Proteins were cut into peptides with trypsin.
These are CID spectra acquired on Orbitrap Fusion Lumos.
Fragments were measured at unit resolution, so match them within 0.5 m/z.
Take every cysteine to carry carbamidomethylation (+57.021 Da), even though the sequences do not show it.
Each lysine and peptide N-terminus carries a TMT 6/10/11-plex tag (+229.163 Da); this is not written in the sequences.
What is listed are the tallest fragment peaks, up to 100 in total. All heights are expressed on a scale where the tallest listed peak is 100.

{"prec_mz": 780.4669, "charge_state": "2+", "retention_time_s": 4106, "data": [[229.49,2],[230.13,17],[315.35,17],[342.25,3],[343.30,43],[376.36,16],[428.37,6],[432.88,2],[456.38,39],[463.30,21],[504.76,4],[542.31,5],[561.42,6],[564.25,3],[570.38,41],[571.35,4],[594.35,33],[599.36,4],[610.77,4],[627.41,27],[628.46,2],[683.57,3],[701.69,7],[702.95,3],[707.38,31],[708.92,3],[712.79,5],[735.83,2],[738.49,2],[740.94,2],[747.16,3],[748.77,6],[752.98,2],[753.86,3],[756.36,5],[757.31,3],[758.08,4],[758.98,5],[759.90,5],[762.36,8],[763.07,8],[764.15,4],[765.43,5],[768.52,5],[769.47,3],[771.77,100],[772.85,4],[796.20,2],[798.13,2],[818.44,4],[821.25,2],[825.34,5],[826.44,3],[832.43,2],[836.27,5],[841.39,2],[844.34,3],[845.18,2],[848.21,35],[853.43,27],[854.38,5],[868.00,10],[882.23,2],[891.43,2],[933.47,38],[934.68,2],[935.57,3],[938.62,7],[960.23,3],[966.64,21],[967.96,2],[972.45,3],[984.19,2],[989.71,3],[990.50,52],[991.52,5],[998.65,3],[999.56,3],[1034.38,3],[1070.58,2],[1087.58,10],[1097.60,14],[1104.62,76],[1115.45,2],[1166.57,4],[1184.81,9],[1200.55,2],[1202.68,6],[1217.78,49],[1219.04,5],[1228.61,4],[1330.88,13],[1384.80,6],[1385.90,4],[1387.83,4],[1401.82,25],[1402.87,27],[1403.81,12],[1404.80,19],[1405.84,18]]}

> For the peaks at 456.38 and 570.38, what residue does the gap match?
Peak-to-peak difference 114.00; matches asparagine (N), residue mass 114.04.

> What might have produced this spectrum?
LINGPEIMSK
Certainty: very high, 99%

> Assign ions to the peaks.
315.35 is a1; 343.30 is b1; 376.36 is y1; 428.37 is a2; 456.38 is b2; 463.30 is y2; 542.31 is a3; 570.38 is b3; 571.35 is b3 M+1; 594.35 is y3; 599.36 is a4; 627.41 is b4; 628.46 is b4 M+1; 707.38 is y4; 771.77 is p-H2O 2+; 818.44 is y5-H2O; 853.43 is b6; 854.38 is b6 M+1; 933.47 is y6; 938.62 is a7; 966.64 is b7; 972.45 is y7-H2O; 990.50 is y7; 991.52 is y7 M+1; 1087.58 is y8-NH3; 1097.60 is b8; 1104.62 is y8; 1166.57 is b9-H2O; 1184.81 is b9; 1217.78 is y9

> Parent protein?
Transitional endoplasmic reticulum ATPase (Vcp, Q01853), residues 268 to 277.

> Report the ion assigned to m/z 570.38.
m/z 570.38 is labelled b3, which refers to the first 3 residues (LIN), charge 1+.

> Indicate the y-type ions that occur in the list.
y1, y2, y3, y4, y6, y7, y8 and y9.

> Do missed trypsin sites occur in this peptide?
It has none.